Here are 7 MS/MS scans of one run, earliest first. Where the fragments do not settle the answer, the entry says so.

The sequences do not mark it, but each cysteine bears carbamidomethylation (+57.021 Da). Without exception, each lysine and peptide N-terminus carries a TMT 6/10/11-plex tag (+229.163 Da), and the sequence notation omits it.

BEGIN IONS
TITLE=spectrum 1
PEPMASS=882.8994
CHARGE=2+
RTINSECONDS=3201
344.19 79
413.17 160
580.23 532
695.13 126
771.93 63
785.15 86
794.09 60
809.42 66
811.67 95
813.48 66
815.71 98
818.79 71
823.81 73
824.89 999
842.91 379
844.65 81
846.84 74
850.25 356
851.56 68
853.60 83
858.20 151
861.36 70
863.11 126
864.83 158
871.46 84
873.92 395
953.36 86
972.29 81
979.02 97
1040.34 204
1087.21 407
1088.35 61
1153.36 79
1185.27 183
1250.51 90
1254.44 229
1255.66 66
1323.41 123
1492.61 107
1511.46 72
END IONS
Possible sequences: {"NS(ph)TLSEEDYIER": 0.90, "NST(ph)LSEEDYIER": 0.10}
Fragment matches under the best match: 344.19 b1, 413.17 b2-H3PO4, 580.23 y4, 695.13 y5, 873.92 precursor-H2O²⁺, 953.36 y7, 972.29 b7-H3PO4, 1040.34 y8, 1153.36 y9, 1185.27 b8, 1250.51 b9-H3PO4, 1254.44 y10, 1323.41 y11-H3PO4, 1492.61 b11-H3PO4

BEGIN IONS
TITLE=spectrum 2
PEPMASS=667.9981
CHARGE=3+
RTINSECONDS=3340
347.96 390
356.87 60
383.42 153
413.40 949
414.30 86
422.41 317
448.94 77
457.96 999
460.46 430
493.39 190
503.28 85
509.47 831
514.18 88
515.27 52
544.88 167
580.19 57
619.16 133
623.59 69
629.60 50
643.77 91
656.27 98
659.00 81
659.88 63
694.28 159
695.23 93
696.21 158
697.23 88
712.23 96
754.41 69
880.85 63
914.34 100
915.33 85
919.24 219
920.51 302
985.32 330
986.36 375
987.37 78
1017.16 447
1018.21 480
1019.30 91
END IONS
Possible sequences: {"AVNPTMAAPGS(ph)PSLSHR": 0.80, "AVNPTMAAPGSPSLS(ph)HR": 0.10, "AVNPTMAAPGSPS(ph)LSHR": 0.10}
Fragment matches under the best match: 460.46 y8²⁺, 493.39 b8²⁺, 509.47 y9²⁺, 514.18 b3, 544.88 y10²⁺, 580.19 y11²⁺, 694.28 b5-H2O, 696.21 y6, 697.23 y6 13C, 712.23 b5, 914.34 b7 or b16²⁺, 919.24 y9-H3PO4, 985.32 b8, 1017.16 y9

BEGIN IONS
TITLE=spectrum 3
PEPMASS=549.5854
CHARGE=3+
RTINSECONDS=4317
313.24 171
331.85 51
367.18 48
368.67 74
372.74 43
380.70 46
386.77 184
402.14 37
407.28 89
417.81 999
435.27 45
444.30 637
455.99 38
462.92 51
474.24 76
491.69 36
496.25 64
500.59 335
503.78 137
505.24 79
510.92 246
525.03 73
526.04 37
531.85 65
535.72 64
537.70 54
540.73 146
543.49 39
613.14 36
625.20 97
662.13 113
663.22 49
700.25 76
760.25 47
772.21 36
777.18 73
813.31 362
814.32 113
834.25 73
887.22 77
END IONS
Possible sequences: {"HEEFDFIS(ph)GTR": 0.60, "HEEFDFISGT(ph)R": 0.40}
Fragment matches under the best match: 313.24 b3²⁺, 331.85 y6-H3PO4²⁺, 367.18 b1, 380.70 y6²⁺, 386.77 b4²⁺, 402.14 y4-H3PO4, 444.30 b5²⁺, 462.92 y8-H3PO4²⁺, 496.25 b2, 613.14 y5, 625.20 b3, 760.25 y6, 772.21 b4, 887.22 b5

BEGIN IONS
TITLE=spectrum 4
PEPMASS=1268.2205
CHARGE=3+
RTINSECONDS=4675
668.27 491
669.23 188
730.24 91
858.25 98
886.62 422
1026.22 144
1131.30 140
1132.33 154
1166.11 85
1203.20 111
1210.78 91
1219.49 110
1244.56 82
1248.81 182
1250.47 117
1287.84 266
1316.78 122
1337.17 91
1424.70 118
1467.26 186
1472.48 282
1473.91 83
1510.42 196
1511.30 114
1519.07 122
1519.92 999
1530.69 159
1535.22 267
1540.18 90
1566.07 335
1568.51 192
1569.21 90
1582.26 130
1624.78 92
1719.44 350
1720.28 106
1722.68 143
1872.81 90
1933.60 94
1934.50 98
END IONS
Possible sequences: {"EAALEDRESEEVS(ph)DSELEQTDSCTDPLPEGR": 0.25, "EAALEDRESEEVSDS(ph)ELEQTDSCTDPLPEGR": 0.10, "EAALEDRESEEVSDSELEQT(ph)DSCTDPLPEGR": 0.10, "EAALEDRES(ph)EEVSDSELEQTDSCTDPLPEGR": 0.05}
Fragment matches under the best match: 668.27 y6, 669.23 y6 13C, 858.25 b6, 886.62 b14-H3PO4²⁺, 1131.30 y10, 1219.49 b19-H2O²⁺, 1287.84 b21-H3PO4²⁺, 1519.07 b25-H3PO4²⁺, 1530.69 y26²⁺, 1568.51 b25²⁺, 1722.68 y30²⁺, 1933.60 y17, 1934.50 y17 13C

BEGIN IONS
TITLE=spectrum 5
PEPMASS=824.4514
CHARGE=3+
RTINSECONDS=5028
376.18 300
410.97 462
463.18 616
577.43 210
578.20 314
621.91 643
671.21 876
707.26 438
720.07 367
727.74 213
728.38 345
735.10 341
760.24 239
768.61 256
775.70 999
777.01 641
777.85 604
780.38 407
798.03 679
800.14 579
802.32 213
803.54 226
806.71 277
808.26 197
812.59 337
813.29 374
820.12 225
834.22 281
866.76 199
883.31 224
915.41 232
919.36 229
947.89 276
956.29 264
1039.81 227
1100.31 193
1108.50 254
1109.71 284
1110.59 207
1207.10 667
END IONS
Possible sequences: {"KQSQS(ph)QDVLVLEDSK": 0.60, "KQS(ph)QSQDVLVLEDSK": 0.35}
Fragment matches under the best match: 376.18 y1, 463.18 y2, 578.20 y3, 621.91 b7-H3PO4²⁺, 671.21 b7²⁺ or b8-H3PO4²⁺, 707.26 y4, 720.07 b8²⁺, 727.74 b9-H3PO4²⁺, 777.01 b9²⁺, 802.32 b3 or y5-H2O, 820.12 y5, 834.22 b11-H3PO4²⁺, 883.31 b11²⁺, 919.36 y6, 947.89 b12²⁺, 956.29 b13-H3PO4²⁺

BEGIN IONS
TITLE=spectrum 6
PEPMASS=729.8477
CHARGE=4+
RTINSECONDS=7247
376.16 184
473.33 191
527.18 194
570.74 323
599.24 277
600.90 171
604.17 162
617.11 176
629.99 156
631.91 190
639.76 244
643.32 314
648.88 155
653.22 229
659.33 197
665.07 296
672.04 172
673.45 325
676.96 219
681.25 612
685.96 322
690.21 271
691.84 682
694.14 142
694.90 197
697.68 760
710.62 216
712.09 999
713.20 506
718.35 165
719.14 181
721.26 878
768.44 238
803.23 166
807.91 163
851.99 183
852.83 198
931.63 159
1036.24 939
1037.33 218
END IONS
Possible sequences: {"EECPEAMEVETSVISIDS(ph)PQK": 0.55, "EECPEAMEVETS(ph)VISIDSPQK": 0.15, "EECPEAMEVETSVIS(ph)IDSPQK": 0.10, "EECPEAMEVET(ph)SVISIDSPQK": 0.05}
Fragment matches under the best match: 376.16 y1, 691.84 y10²⁺, 768.44 y4, 851.99 b13-H2O²⁺

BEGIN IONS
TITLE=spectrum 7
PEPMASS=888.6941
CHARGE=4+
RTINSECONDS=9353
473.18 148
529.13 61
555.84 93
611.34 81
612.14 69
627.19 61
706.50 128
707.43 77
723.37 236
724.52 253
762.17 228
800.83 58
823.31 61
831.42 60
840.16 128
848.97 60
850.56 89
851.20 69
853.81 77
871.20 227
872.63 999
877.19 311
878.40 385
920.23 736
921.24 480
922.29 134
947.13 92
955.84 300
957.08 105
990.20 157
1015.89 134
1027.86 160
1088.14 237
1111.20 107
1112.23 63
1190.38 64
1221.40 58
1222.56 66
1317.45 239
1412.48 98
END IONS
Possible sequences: {"SET(ph)PPVPPPPPYLANYPGFPENGTPGPPISR": 0.25, "SETPPVPPPPPY(ph)LANYPGFPENGTPGPPISR": 0.20, "S(ph)ETPPVPPPPPYLANYPGFPENGTPGPPISR": 0.10, "SETPPVPPPPPYLANY(ph)PGFPENGTPGPPISR": 0.05}
Fragment matches under the best match: 529.13 b3-H3PO4, 611.34 y12²⁺, 627.19 b3, 706.50 y7-NH3 or b4-H2O, 723.37 y7 or b5-H3PO4, 724.52 b4, 762.17 y15²⁺, 877.19 b14²⁺, 920.23 b6, 921.24 b6 13C, 1015.89 b16²⁺, 1221.40 y12

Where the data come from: Sampled organism(s): Mus musculus. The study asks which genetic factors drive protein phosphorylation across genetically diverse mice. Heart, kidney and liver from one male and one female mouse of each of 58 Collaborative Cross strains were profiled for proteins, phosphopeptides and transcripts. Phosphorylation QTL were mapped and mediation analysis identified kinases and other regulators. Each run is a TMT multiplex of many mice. The protein sample was treated with trypsin for digestion. Fragmentation = CID. Fragment masses are of low resolution, good to about 0.5 m/z.